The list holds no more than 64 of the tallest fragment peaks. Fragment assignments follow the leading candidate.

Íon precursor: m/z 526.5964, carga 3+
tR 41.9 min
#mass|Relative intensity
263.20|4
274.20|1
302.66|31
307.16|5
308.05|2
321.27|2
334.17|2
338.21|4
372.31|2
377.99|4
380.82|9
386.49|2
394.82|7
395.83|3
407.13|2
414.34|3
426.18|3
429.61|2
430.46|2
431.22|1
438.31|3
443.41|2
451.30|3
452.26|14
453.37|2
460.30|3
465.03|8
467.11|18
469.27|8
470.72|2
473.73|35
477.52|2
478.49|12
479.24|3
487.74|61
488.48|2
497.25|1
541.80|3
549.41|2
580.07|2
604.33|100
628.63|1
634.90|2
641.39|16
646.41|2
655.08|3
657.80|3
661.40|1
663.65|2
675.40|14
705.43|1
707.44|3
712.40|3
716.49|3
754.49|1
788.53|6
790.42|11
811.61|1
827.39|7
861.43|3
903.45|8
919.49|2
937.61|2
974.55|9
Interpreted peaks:
ion	m/z
y5++	302.66
b5++	321.27
y6++	338.21
b6++	394.82
b7++	452.26
y8++	469.27
b8++	487.74
y9-H2O++	541.80
b10++	580.07
y5	604.33
b5	641.39
y6	675.40
b12++	716.49
b6	788.53
y7	790.42
b7	903.45
b8	974.55
Assignment: LHQVYFDAPSC(+71.04)VK
Estimated probability: 70%
Measured neutral mass: 1576.767 Da

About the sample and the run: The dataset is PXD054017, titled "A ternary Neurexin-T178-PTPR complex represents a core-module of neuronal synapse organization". The study's record names Mus musculus and Rattus norvegicus. Multi-epitope affinity purifications with many antibodies against synaptic proteins, using solubilized mouse brain membranes, were analysed by label-free MS to map trans-synaptic protein networks; IgG and target-knockout APs serve as negative controls. Knockdown of the tetraspanin T178B in cultured neurons tested its role in the Neurexin-T178-PTPR core module. Experimental condition: material: brain membrane fraction; treatment: affinity purification with anti-CAC1A; method: Orbitrap Elite, CID top10. The digest was prepared with trypsin. The experiment used CID for fragmentation. The fragment scans are low resolution (about ±0.5 m/z).